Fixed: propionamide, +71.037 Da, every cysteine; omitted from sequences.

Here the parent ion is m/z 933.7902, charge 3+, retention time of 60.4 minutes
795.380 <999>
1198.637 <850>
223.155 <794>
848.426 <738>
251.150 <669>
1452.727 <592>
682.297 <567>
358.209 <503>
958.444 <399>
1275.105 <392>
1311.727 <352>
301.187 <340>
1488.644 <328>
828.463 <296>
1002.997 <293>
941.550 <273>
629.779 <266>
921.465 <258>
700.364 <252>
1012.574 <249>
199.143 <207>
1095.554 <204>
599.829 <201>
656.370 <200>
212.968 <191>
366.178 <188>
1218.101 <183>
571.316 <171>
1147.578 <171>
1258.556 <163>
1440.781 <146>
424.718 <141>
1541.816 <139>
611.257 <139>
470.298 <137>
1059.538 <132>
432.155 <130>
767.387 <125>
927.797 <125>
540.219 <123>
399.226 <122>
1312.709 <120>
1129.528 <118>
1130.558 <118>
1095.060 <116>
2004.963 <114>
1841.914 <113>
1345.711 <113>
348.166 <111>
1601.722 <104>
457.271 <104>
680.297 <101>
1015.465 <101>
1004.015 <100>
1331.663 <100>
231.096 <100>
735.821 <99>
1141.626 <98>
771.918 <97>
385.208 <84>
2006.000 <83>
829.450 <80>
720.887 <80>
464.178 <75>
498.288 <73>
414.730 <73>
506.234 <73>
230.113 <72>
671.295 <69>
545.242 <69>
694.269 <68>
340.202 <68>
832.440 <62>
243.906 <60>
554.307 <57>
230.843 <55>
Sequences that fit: {"HIDCAAIYGNETEIGEALKENVGPGK": "firm"}
Calculated monoisotopic mass: 2798.3545 Da; Intensity explained: 76%; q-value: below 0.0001; Protein: Aldo-keto reductase family 1 member A1 (AKR1A1, Q3ZCJ2); Protein positions: 43-68; Taxon: Bos taurus; Precursor neutral mass: 2798.349 Da; Order taken from the database: P24-K26
Fragment matches:
  301.187 y3
  358.209 y4
  457.271 y5
  571.316 y6
  700.364 y7
  828.463 y8
  414.730 y8++
  941.550 y9
  1012.574 y10
  1141.626 y11
  1198.637 y12
  599.829 y12++
  1311.727 y13
  656.370 y13++
  1440.781 y14
  720.887 y14++
  1541.816 y15
  1841.914 y18
  921.465 y18++
  2004.963 y19
  1002.997 y19++
  1059.538 y20++
  1095.060 y21++
  1130.558 y22++
  1275.105 y24++
  1331.663 y25++
  251.150 b2
  366.178 b3
  540.219 b4
  611.257 b5
  682.297 b6
  795.380 b7
  958.444 b8
  1015.465 b9
  1129.528 b10
  1258.556 b11
  629.779 b11++
  680.297 b12++
  1488.644 b13
  1601.722 b14
  498.288 y10-NH3++
  348.166 b3-H2O
  671.295 b12-H2O++
  735.821 b13-H2O++
  223.155 a2
  767.387 a7
  927.797 precursor-H2O+++
  231.096 internal-ET
  432.155 internal-DCAA
  464.178 internal-YGNE
  1095.554 y21++ iso1

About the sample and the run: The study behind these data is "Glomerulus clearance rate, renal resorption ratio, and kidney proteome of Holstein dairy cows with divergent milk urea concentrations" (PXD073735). Organism(s): Bos taurus. Recorded for this sample: strain: German Holstein; material: kidney cortex and medulla; medium: total mixed ration, 15% crude protein. For digestion, trypsin was used. Measured on Q Exactive HF.